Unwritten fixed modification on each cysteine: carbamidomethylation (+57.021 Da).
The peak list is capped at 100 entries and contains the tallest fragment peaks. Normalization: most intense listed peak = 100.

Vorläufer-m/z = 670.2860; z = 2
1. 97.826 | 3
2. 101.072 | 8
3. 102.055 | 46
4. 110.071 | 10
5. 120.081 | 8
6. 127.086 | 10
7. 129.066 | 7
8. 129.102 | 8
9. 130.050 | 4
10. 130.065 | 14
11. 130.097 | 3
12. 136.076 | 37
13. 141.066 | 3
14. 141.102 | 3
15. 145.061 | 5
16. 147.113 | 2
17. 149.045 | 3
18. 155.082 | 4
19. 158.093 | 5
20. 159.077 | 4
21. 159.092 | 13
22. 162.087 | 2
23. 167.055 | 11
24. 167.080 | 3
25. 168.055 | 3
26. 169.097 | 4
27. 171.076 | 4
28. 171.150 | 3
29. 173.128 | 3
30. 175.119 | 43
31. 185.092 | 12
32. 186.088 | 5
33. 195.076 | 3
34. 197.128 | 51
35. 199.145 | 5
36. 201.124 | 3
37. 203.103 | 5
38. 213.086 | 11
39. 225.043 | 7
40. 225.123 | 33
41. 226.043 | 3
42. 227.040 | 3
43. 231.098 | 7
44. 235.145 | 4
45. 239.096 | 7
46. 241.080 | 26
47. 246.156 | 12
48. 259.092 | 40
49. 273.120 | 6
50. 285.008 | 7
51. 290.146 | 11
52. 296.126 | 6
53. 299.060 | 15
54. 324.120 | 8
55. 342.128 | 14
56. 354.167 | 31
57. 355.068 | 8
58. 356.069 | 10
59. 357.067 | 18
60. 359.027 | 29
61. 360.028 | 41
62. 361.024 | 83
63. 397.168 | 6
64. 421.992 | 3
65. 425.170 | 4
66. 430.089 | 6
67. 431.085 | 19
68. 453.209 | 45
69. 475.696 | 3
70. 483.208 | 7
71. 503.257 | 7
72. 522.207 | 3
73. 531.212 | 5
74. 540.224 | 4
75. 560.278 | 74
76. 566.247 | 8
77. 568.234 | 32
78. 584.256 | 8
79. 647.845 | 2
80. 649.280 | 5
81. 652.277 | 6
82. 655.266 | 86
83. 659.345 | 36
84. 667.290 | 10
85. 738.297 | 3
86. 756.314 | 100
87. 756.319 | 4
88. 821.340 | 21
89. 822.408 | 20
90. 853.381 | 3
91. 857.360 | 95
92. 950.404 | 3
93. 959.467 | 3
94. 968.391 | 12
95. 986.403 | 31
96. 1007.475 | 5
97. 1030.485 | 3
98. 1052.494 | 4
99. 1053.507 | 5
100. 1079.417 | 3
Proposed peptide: [Gln->pyro-Glu]-QIEETTSDYDR
Certainty: 99%
Next best: -
Mods: cyclisation to pyroglutamate on the N-terminus; Chemical formula: C55H82N14O25; Error: -0.1 ppm; Explained intensity: 54%; Cleavages seen: 9 of 10; Protein: Chaperonin GroEL (groEL, P30718); Species: Pseudomonas aeruginosa
Matched peaks: 756.314 [y6] | 857.360 [y7] | 655.266 [y5] | 197.128 [a2] | 102.055 [E immonium] | 453.209 [y3] | 175.119 [y1] | 259.092 [internal EE] | 136.076 [Y immonium] | 225.123 [b2] | 568.234 [y4] | 354.167 [b3] | 986.403 [y8] | 241.080 [internal EE-H2O] | 185.092 [internal TT-H2O] | 968.391 [y8-H2O] | 213.086 [internal ET-H2O] | 290.146 [y2] | 667.290 [b6-H2O] | 584.256 [b5] | 566.247 [b5-H2O] | 101.072 [Q immonium] | 231.098 [internal ET] | 483.208 [b4] | 273.120 [y2-NH3] | 158.093 [y1-NH3] | 203.103 [internal TT] | 738.297 [y6-H2O]

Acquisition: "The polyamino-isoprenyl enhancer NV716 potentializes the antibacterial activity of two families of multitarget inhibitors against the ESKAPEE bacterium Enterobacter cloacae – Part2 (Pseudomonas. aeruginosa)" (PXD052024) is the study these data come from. The sample comes from Pseudomonas aeruginosa BWHPSA046. Sample conditions: strain: PAO1; material: total cell lysate; extract: streptavidin enrichment of desthiobiotin-clicked proteins. The protease here was trypsin. These spectra were measured on Q Exactive Plus. Note that fragments of known charge are reported as if singly charged.